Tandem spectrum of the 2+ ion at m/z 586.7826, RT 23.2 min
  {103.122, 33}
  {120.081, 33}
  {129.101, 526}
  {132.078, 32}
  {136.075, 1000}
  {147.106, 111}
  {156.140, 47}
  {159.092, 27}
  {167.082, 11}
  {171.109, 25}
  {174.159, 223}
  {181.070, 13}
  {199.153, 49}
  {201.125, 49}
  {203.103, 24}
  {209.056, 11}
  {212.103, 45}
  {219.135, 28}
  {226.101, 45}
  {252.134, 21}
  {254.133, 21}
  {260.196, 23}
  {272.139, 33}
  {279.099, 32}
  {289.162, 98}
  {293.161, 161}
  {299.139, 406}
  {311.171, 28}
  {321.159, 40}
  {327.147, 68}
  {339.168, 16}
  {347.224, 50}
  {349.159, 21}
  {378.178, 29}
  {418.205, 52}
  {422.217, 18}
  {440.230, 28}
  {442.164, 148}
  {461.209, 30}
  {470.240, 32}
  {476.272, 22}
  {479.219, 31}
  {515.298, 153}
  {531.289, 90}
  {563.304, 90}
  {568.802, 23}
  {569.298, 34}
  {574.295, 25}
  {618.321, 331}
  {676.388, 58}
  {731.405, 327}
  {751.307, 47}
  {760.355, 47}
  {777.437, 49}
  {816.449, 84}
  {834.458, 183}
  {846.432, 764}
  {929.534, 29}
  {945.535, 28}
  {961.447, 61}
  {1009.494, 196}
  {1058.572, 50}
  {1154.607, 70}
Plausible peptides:
* YYDLSIENR - confident
PTMs: none | Molecular formula: C52H77N13O18 | Monoisotopic mass: 1171.5510 Da
Fragment annotation:
  {103.122, 33} = none
  {120.081, 33} = none
  {129.101, 526} = none
  {132.078, 32} = none
  {136.075, 1000} = Imm-Y
  {147.106, 111} = none
  {156.140, 47} = none
  {159.092, 27} = none
  {167.082, 11} = none
  {171.109, 25} = none
  {174.159, 223} = none
  {181.070, 13} = none
  {199.153, 49} = none
  {201.125, 49} = internal LS
  {203.103, 24} = none
  {209.056, 11} = none
  {212.103, 45} = none
  {219.135, 28} = none
  {226.101, 45} = none
  {252.134, 21} = none
  {254.133, 21} = none
  {260.196, 23} = none
  {272.139, 33} = y2-NH3+
  {279.099, 32} = internal YD
  {289.162, 98} = y2+
  {293.161, 161} = none
  {299.139, 406} = a2+
  {311.171, 28} = none
  {321.159, 40} = none
  {327.147, 68} = none
  {339.168, 16} = none
  {347.224, 50} = none
  {349.159, 21} = none
  {378.178, 29} = none
  {418.205, 52} = y3+
  {422.217, 18} = none
  {440.230, 28} = none
  {442.164, 148} = b3+
  {461.209, 30} = none
  {470.240, 32} = none
  {476.272, 22} = none
  {479.219, 31} = none
  {515.298, 153} = none
  {531.289, 90} = y4+
  {563.304, 90} = none
  {568.802, 23} = none
  {569.298, 34} = none
  {574.295, 25} = none
  {618.321, 331} = y5+
  {676.388, 58} = none
  {731.405, 327} = y6+
  {751.307, 47} = none
  {760.355, 47} = none
  {777.437, 49} = none
  {816.449, 84} = none
  {834.458, 183} = none
  {846.432, 764} = y7+
  {929.534, 29} = none
  {945.535, 28} = none
  {961.447, 61} = none
  {1009.494, 196} = y8+
  {1058.572, 50} = none
  {1154.607, 70} = none

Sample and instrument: Protein cleavage by trypsin.